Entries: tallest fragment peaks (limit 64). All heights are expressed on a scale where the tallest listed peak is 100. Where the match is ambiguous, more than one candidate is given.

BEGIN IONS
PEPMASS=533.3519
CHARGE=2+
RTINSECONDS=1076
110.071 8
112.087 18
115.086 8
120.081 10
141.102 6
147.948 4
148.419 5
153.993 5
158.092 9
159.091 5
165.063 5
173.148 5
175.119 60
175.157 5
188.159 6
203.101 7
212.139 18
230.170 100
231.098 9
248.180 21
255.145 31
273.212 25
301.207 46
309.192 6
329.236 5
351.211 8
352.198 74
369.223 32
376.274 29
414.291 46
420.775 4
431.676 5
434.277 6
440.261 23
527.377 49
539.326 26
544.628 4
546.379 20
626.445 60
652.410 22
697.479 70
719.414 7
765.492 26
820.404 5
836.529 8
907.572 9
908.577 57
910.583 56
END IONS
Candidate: (tmt)-ALIVAPPR
Est. probability: 0.99
Close rivals: nothing close
Chemical formula: C47[13C]4H89N12[15N]O11
Precursor mass error: -1.6 ppm
Share of listed intensity explained: 68%
Bonds covered: 6 of 7
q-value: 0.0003
Organism: Qipengyuania flava
Observed mass: 1064.689 Da
Ion assignments: 112.087 Imm-R-NH3; 158.092 y_1-NH3+; 175.119 y_1+; 230.170 whole tag; 255.145 y_2-NH3+; 273.212 a_1+; 301.207 b_1+; 351.211 y_3-H2O+; 352.198 y_3-NH3+; 369.223 y_3+; 414.291 b_2+; 440.261 y_4+; 527.377 b_3+; 539.326 y_5+; 626.445 b_4+; 652.410 y_6+; 697.479 b_5+; 765.492 y_7+

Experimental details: Origin (species): Qipengyuania flava. Sample details: strain: 21-3; genome: CP032228; material: cells; genotype: wild type; medium: 2216E marine broth in artificial seawater. Proteins were proteolysed with trypsin. Acquisition: HCD on Q Exactive Plus.